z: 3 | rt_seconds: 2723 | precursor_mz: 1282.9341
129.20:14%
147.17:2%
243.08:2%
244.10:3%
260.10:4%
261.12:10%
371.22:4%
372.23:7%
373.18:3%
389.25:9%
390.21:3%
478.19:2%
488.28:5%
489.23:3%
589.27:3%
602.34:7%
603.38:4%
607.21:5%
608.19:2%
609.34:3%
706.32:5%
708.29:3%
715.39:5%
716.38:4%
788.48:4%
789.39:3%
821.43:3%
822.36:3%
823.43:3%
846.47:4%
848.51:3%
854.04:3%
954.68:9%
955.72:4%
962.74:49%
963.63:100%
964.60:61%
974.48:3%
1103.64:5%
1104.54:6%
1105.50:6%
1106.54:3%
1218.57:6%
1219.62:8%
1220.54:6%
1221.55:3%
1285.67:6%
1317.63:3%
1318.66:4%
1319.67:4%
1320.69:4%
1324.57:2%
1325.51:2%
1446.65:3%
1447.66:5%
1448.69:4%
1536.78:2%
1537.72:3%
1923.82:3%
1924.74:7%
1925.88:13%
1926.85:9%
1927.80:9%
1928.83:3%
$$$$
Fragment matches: nothing assigned
Interpretation: unknown
Precursor neutral mass: 3845.780 Da

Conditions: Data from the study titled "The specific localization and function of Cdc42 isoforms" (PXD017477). Taxonomy: Homo sapiens. Conditions of this sample: strain: HEK; material: cell lysate; extract: GFP-Trap immunoprecipitation, on-bead trypsin/LysC digest; time: 2 days after transfection. Digestion: trypsin. Peptides were fragmented with HCD and the spectra were recorded on Orbitrap Fusion. Fragments were measured at unit resolution, so match them within 0.5 m/z.